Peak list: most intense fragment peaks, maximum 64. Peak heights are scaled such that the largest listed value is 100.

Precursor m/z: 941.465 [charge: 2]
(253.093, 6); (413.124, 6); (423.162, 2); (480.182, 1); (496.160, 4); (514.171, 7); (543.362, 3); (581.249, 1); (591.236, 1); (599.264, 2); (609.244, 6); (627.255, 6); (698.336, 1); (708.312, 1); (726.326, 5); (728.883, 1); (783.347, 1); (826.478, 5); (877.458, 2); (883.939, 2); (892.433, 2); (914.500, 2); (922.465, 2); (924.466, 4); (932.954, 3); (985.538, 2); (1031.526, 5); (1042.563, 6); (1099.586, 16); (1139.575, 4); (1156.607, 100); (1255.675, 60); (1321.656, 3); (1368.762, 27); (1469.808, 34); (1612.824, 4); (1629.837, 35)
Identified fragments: 543.362: y5; 914.500: y8 +NQE; 985.538: y9 +A; 1042.563: y10 +G; 1099.586: y11 +G; 1156.607: y12 +G; 1255.675: y13 +V; 1368.762: y14 +L; 1469.808: y15 +T; 1629.837: y16 +C(cam); 253.093: b2 +DH; 413.124: b3 +C(cam); 514.171: b4 +T; 627.255: b5 +L; 726.326: b6 +V; 783.347: b7 +G; 1139.575: y12-NH3; 1612.824: y16-NH3; 496.160: b4-H2O; 609.244: b5-H2O; 708.312: b6-H2O; 599.264: a5; 932.954: prec-NH3^2+
Best hit: DHC(cam)TLVGGGANQEAILAR
Chance of being right: 99%
PTMs: carbamidomethylation on C3
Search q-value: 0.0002
Order not shown by the fragments: D1-H2, N11-E13, A14-R18

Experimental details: Species of origin: Polytomella sp. SAG 198.80. Sample details: strain: SAG 198.80; material: cells; medium: HBP medium with butyrate (1 gC/L); time: exponential growth phase. Enzymatic digestion was performed using trypsin. Spectrometer: Q Exactive HF.